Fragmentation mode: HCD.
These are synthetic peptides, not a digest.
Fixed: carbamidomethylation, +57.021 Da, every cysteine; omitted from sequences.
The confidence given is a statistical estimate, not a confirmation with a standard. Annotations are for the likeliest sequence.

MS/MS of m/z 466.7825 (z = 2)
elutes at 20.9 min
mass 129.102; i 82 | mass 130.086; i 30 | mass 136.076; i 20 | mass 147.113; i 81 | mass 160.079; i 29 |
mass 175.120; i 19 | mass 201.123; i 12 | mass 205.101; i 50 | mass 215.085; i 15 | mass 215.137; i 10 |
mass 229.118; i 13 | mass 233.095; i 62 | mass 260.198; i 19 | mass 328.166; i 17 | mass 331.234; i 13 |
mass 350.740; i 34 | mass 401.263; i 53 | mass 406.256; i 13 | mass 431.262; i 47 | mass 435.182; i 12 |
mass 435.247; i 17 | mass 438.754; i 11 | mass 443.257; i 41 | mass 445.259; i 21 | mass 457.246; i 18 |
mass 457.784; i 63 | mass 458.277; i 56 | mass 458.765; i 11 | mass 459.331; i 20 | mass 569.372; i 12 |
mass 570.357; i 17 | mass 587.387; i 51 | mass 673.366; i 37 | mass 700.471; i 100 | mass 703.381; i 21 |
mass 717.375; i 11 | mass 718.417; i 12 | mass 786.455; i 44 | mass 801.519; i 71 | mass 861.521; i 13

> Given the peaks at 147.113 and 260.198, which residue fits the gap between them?
The separation is 113.085, consistent with leucine or isoleucine (L/I) at residue mass 113.084.

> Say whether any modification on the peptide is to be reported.
Nope.

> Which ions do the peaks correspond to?
| m/z | ion |
|---|---|
| 129.102 | y1-H2O |
| 130.086 | y1-NH3 |
| 147.113 | y1 |
| 205.101 | a2 |
| 215.085 | b2-H2O |
| 215.137 | internal TI |
| 233.095 | b2 |
| 260.198 | y2 |
| 328.166 | b3-H2O |
| 331.234 | y3 |
| 350.740 | y6^2 |
| 401.263 | y7^2 |
| 459.331 | y4 |
| 570.357 | y5-NH3 |
| 587.387 | y5 |
| 673.366 | b6 |
| 700.471 | y6 |
| 786.455 | b7 |
| 801.519 | y7 |

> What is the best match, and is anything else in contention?
MTIQKAIK (99%)

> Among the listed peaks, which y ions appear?
y1, y2, y3, y4, y5, y6 and y7.

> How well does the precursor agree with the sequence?
Since the calculated m/z is 466.7835, the error works out to -2.2 ppm.

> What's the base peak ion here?
The ion at m/z 700.471 is y6, corresponding to the last 6 residues (IQKAIK), charge 1+.